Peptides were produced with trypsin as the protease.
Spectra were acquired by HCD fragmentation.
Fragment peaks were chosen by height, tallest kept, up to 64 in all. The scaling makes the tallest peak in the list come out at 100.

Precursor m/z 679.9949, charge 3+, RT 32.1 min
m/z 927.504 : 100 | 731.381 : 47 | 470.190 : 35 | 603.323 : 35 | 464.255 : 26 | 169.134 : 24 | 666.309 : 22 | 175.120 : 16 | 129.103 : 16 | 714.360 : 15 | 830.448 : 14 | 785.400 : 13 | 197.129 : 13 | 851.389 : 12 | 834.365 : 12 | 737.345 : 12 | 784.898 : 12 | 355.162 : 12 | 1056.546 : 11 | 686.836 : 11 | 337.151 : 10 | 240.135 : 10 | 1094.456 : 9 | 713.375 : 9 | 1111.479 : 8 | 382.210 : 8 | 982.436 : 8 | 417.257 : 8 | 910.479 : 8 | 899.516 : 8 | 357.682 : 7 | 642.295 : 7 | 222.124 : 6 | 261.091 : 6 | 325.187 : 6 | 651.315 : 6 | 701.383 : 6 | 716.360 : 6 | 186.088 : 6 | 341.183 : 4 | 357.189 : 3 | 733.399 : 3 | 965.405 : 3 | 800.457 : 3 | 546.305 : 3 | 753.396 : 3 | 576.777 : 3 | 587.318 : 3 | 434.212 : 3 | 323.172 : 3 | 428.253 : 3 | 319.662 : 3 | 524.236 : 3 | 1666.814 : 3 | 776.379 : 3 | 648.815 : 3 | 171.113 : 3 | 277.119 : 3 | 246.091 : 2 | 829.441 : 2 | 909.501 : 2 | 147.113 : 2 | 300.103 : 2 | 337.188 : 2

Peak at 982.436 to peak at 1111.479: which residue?
Peak-to-peak difference 129.043; matches glutamate (E), residue mass 129.043.

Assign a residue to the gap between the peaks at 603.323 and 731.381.
gap=128.058; residue=glutamine (Q); residue mass=128.059

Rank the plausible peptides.
[Gln->pyro-Glu]-QKDDPVANMEPVQGENKR
Conf.: very high
Runners-up: n/a

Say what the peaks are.
- y1, 175.120
- y3, 417.257
- y4, 546.305
- y5, 603.323
- y6, 731.381
- y7, 830.448
- y8, 927.504
- y8++, 464.255
- y9, 1056.546
- y11++, 651.315
- y12++, 686.836
- y14++, 784.898
- b2, 240.135
- b3, 355.162
- b4, 470.190
- b6, 666.309
- b7, 737.345
- b8, 851.389
- b9, 982.436
- b10, 1111.479
- y6-H2O, 713.375
- y6-NH3, 714.360
- y6-H2O++, 357.189
- y6-NH3++, 357.682
- y8-H2O, 909.501
- y8-NH3, 910.479
- y14-NH3++, 776.379
- b2-H2O, 222.124
- b3-H2O, 337.151
- b8-NH3, 834.365
- b9-NH3, 965.405
- b10-NH3, 1094.456
- internal-PV-CO, 169.134
- internal-AN, 186.088
- internal-PV, 197.129
- internal-NM, 246.091
- internal-ME, 261.091
- internal-PVQ, 325.187
- internal-PVAN, 382.210
- internal-PVANME, 642.295
- y14++ iso1, 785.400
Further peaks fit a co-eluting peptide: AVSTVVVTTAPSPK/2 at m/z 678.89, with y1 147.113, b2 171.113, y4 428.253, y7 701.383, y8 800.457, y9 899.516